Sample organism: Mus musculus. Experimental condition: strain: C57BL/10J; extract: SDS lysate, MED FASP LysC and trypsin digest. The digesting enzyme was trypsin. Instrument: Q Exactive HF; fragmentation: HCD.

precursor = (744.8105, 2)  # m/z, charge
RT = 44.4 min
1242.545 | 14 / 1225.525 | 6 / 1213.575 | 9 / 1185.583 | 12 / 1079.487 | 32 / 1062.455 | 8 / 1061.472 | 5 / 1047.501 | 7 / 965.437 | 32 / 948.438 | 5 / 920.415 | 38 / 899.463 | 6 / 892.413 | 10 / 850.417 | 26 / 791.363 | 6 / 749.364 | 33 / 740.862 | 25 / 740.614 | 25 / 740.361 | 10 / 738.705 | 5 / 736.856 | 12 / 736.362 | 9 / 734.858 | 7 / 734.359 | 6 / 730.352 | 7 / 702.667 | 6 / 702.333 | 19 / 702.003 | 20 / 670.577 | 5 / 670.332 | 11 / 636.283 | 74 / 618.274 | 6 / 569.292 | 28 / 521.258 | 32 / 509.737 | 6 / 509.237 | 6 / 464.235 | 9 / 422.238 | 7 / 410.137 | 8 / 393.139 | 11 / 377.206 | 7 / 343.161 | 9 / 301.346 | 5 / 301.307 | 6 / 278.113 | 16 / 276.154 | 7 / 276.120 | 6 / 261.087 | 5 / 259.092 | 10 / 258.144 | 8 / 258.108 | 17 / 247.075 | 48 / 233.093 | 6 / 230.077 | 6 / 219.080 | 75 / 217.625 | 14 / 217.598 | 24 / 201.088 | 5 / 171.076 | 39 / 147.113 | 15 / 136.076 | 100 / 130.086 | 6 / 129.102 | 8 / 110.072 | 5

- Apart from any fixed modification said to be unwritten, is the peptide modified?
  Yes, this peptide has deamidation on N8.

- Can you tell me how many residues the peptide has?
  It contains 13 residues.

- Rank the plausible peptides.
  DMYNDTLN[+0.9840]GSTEK
Confidence: 99%

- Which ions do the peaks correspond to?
  147.113 [y1+] | 276.154 [y2+] | 377.206 [y3+] | 464.235 [y4+] | 521.258 [y5+] | 636.283 [y6+] | 749.364 [y7+] | 850.417 [y8+] | 965.437 [y9+] | 1079.487 [y10+] | 1242.545 [y11+] | 247.075 [b2+] | 410.137 [b3+] | 129.102 [y1-H2O+] | 130.086 [y1-NH3+] | 258.144 [y2-H2O+] | 618.274 [y6-H2O+] | 1061.472 [y10-H2O+] | 1062.455 [y10-NH3+] | 1225.525 [y11-NH3+] | 219.080 [a2+] | 230.077 [int(ND)] | 278.113 [int(YN)] | 393.139 [int(YND)] | 136.076 [Imm-Y]

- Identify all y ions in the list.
  y1, y2, y3, y4, y5, y6, y7, y8, y9, y10 and y11.

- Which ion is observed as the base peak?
  m/z 136.076 = Imm-Y; the immonium ion of tyrosine.

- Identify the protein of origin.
  KH domain-containing RNA-binding protein QKI (Qki, Q9QYS9), residues 55 to 67.

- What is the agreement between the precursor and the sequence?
  m/z (calc) = 744.8116; error = -1.4 ppm.